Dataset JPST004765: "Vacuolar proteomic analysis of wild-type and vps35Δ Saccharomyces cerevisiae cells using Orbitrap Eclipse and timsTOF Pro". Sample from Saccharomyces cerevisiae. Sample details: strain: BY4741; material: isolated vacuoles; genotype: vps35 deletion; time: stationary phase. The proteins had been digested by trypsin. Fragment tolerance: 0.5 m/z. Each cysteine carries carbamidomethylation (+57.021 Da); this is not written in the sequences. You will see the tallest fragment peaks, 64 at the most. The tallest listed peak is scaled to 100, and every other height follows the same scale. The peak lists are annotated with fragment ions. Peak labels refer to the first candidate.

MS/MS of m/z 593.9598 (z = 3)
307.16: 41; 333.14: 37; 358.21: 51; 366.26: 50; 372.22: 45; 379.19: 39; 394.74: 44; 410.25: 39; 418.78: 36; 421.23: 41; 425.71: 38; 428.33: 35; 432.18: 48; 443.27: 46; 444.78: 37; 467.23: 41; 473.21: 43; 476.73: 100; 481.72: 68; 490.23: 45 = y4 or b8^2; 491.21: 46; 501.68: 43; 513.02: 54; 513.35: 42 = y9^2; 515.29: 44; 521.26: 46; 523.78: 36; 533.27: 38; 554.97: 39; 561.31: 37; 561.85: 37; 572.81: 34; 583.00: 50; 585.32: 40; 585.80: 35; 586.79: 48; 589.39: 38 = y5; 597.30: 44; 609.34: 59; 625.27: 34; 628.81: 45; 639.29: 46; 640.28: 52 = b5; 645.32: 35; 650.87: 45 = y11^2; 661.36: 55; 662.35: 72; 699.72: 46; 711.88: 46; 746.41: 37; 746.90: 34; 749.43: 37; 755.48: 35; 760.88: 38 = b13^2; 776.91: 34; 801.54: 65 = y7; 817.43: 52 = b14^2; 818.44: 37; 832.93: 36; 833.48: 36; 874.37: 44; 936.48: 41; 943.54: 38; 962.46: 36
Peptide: VENHCDSHVIVTELK [very high]
Modified residues: only the fixed ones; Formula: C75H122N22O26S; Calculated monoisotopic mass: 1778.8621 Da; Precursor mass error: -2.6 ppm; Explained intensity: 13%; Bond coverage: 7 of 14; From protein: Vacuolar morphogenesis protein 6 (VAM6, Q07468); Location: 625-639; Protein's organism: Saccharomyces cerevisiae; Observed mass: 1778.858 Da